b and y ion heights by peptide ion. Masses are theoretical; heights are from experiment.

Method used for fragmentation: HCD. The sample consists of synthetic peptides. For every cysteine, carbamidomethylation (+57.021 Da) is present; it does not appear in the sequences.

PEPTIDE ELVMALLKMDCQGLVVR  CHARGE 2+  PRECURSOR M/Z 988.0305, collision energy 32
175.1190;29.0 "y1"
243.1339;52.0 "b2"
274.1874;18.0 "y2"
342.2024;43.0 "b3"
373.2558;10.0 "y3"
473.2428;14.0 "b4"
486.3398;2.0 "y4"
539.2626;3.0 "y9^2+"
543.3613;10.0 "y5"
544.2800;57.0 "b5"
603.3101;14.0 "y10^2+"
657.3640;40.0 "b6"
659.8521;10.0 "y11^2+"
716.3942;12.0 "y12^2+"
751.9127;15.0 "y13^2+"
770.4481;14.0 "b7"
817.4330;20.0 "y14^2+"
831.4506;42.0 "y7"
866.9672;16.0 "y15^2+"
923.5092;7.0 "y16^2+"
946.4775;43.0 "y8"
1029.5835;7.0 "b9"
1077.5179;100.0 "y9"
1144.6105;10.0 "b10"
1205.6129;85.0 "y10"
1318.6970;57.0 "y11"
1431.7810;27.0 "y12"
1502.8181;15.0 "y13"
1633.8586;7.0 "y14"

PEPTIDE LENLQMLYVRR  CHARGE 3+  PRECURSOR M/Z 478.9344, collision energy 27
175.1190;2.0 "y1"
243.1339;11.0 "b2"
357.1768;3.0 "b3"
419.2418;3.0 "y6^2+"
483.2711;10.0 "y7^2+"
539.8131;12.0 "y8^2+"
596.8346;100.0 "y9^2+"
661.3559;53.0 "y10^2+"

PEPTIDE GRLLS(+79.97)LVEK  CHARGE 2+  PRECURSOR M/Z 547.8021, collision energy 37
147.1128;100.0 "y1"
214.1299;15.0 "b2"
276.1554;59.0 "y2"
327.2139;7.0 "b3"
375.2238;14.0 "y3"
440.2980;15.0 "b4"
488.3079;6.0 "y4"
819.4488;5.0 "b7"

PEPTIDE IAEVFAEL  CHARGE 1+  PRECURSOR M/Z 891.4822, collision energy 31
185.1284;37.0 "b2"
261.1445;9.0 "y2"
314.1711;100.0 "b3"
413.2395;25.0 "b4"
479.2500;8.0 "y4"
560.3079;9.0 "b5"
631.3450;8.0 "b6"
760.3876;5.0 "b7"

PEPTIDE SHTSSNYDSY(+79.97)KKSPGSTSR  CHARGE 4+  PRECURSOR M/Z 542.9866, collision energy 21
225.0982;34.0 "b2"
302.6561;8.0 "y6^2+"
326.1459;4.0 "b3"
346.1721;2.0 "y7^2+"
389.1617;1.0 "b7^2+"
426.5344;12.0 "y11^3+"
446.6752;2.0 "b8^2+"
464.8767;3.0 "y12^3+"
507.2521;1.0 "y5"
519.2311;7.0 "y13^3+"
522.5471;2.0 "b13^3+"
586.2561;5.0 "y15^3+"
595.7819;1.0 "y10^2+"
604.3049;2.0 "y6"
614.2529;8.0 "b6"
615.2668;23.0 "y16^3+"
639.2979;13.0 "y11^2+"
648.9493;100.0 "y17^3+"
691.3369;1.0 "y7"
696.8114;18.0 "y12^2+"
739.8010;5.0 "b12^2+"
778.3431;2.0 "y13^2+"
783.3170;4.0 "b13^2+"
892.3431;4.0 "b8"

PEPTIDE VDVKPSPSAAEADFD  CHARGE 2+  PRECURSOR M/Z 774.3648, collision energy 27
134.0448;2.0 "y1"
215.1026;18.0 "b2"
281.1132;100.0 "y2"
314.1711;17.0 "b3"
396.1401;15.0 "y3"
405.7214;2.0 "b8^2+"
441.2400;18.0 "b9^2+"
442.2660;11.0 "b4"
467.1772;11.0 "y4"
476.7585;32.0 "b10^2+"
539.3188;2.0 "b5"
541.2798;45.0 "b11^2+"
576.7984;15.0 "b12^2+"
596.2198;7.0 "y5"
626.3508;17.0 "b6"
634.3119;52.0 "b13^2+"
667.2570;5.0 "y6"
707.8461;10.0 "b14^2+"
723.4036;1.0 "b7"
738.2941;2.0 "y7"
810.4356;11.0 "b8"
881.4727;34.0 "b9"
922.3788;10.0 "y9"
952.5098;36.0 "b10"
1081.5524;29.0 "b11"
1106.4636;21.0 "y11"
1152.5895;23.0 "b12"
1234.5586;6.0 "y12"
1267.6165;65.0 "b13"
1333.6271;2.0 "y13"

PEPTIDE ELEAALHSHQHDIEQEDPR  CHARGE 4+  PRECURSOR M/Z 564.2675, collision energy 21
243.1339;5.0 "b2"
272.1717;100.0 "y2"
322.6536;3.0 "y5^2+"
387.1987;4.0 "y3"
516.2413;9.0 "y4"
537.5901;2.0 "b14^3+"
543.2451;2.0 "y13^3+"
580.2763;1.0 "b15^3+"
580.9398;7.0 "y14^3+"
604.6188;10.0 "y15^3+"
623.2905;2.0 "b16^3+"
628.2979;20.0 "y16^3+"
644.2998;11.0 "y5"
661.6328;15.0 "b17^3+"
671.3121;28.0 "y17^3+"
684.8182;2.0 "b12^2+"
773.3424;3.0 "y6"
805.8815;3.0 "b14^2+"

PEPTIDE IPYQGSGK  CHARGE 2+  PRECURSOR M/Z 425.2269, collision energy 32
147.1128;7.0 "y1"
204.1343;7.0 "y2"
211.1441;3.0 "b2"
291.1663;7.0 "y3"
320.1585;3.0 "y6^2+"
348.1878;31.0 "y4"
368.6848;100.0 "y7^2+"
476.2463;36.0 "y5"
639.3097;75.0 "y6"
736.3624;62.0 "y7"

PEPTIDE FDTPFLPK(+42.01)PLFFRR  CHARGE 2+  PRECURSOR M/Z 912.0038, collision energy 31
175.1190;6.0 "y1"
263.1026;1.0 "b2"
364.1503;2.0 "b3"
551.8297;8.0 "y8^2+"
608.3717;4.0 "y9^2+"
721.3555;1.0 "b6"
730.4323;20.0 "y11^2+"
780.9561;100.0 "y12^2+"
835.4937;3.0 "y6"
1102.6520;14.0 "y8"
1215.7361;1.0 "y9"
1648.8887;1.0 "b13"

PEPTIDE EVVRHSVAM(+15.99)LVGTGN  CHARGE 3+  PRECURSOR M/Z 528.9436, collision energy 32
133.0608;32.0 "y1"
190.0822;14.0 "y2"
229.1183;2.0 "b2"
291.1299;2.0 "y3"
348.1514;2.0 "y4"
354.6930;4.0 "b6^2+"
404.2272;5.0 "b7^2+"
439.7458;20.0 "b8^2+"
484.2878;2.0 "b4"
513.2635;100.0 "b9^2+"
569.8055;45.0 "b10^2+"
619.3397;11.0 "b11^2+"
621.3467;2.0 "b5"
647.8505;8.0 "b12^2+"
708.3787;2.0 "b6"
726.8850;2.0 "b14^2+"
807.4471;4.0 "b7"
878.4843;4.0 "b8"
1025.5197;4.0 "b9"
1138.6038;2.0 "b10"

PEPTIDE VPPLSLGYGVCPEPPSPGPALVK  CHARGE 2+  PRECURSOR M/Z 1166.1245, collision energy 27
147.1128;5.0 "y1"
197.1284;31.0 "b2"
246.1812;7.0 "y2"
294.1812;11.0 "b3"
359.2653;6.0 "y3"
407.2653;18.0 "b4"
494.2973;13.0 "b5"
527.3552;8.0 "y5"
584.3766;4.0 "y6"
607.3813;43.0 "b6"
664.4028;23.0 "b7"
674.8501;2.0 "y13^2+"
681.4294;70.0 "y7"
768.4614;6.0 "y8"
827.4662;45.0 "b8"
862.9374;2.0 "y17^2+"
865.5142;7.0 "y9"
884.4876;22.0 "b9"
919.4795;2.0 "y18^2+"
962.5670;100.0 "y10"
962.9955;2.0 "y19^2+"
983.5560;50.0 "b10"
1068.0640;11.0 "y21^2+"
1091.6095;3.0 "y11"
1116.5903;84.0 "y22^2+"
1143.5867;32.0 "b11"
1188.6624;54.0 "y12"
1240.6394;1.0 "b12"
1348.6930;44.0 "y13"
1369.6820;33.0 "b13"
1447.7614;8.0 "y14"
1466.7349;2.0 "b14"
1504.7828;30.0 "y15"
1650.8196;10.0 "b16"
1667.8462;10.0 "y16"
1724.8677;24.0 "y17"
1837.9517;5.0 "y18"
1924.9838;5.0 "y19"

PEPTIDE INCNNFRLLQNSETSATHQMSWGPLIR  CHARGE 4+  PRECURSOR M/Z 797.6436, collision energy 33
175.1190;86.8 "y1"
228.1343;40.6 "b2"
288.2030;8.8 "y2"
388.1649;8.8 "b3"
498.3398;18.7 "y4"
555.3613;45.0 "y5"
612.8190;42.8 "y10^2+"
637.3271;6.6 "b10^2+"
663.3428;11.0 "y11^2+"
698.8613;9.9 "y12^2+"
719.3566;12.1 "y19^3+"
741.4406;38.5 "y6"
742.3774;16.5 "y13^2+"
792.9012;18.7 "y14^2+"
828.4727;68.1 "y7"
857.4225;9.9 "y15^2+"
858.1078;8.8 "y22^3+"
900.9385;18.7 "y16^2+"
934.1364;12.1 "y24^3+"
957.9600;24.2 "y17^2+"
959.5131;100.0 "y8"
982.4681;13.2 "b17^2+"
987.4800;24.2 "y25^3+"
1025.4943;26.4 "y26^3+"
1032.5044;17.6 "b8"
1087.5717;78.0 "y9"
1224.6306;47.2 "y10"
1325.6783;25.3 "y11"
1396.7155;11.0 "y12"
1483.7474;9.9 "y13"

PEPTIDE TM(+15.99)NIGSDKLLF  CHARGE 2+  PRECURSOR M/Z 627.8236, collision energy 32
166.0863;56.0 "y1"
249.0903;100.0 "b2"
279.1703;26.0 "y2"
363.1333;82.0 "b3"
432.2000;4.0 "b8^2+"
476.2173;32.0 "b4"
488.7420;9.0 "b9^2+"
520.3494;9.0 "y4"
533.2388;3.0 "b5"
545.2841;3.0 "b10^2+"
620.2708;3.0 "b6"
635.3763;5.0 "y5"
722.4083;6.0 "y6"
735.2978;11.0 "b7"
779.4298;43.0 "y7"
863.3928;18.0 "b8"
892.5139;10.0 "y8"
976.4768;36.0 "b9"
1006.5568;30.0 "y9"
1089.5609;27.0 "b10"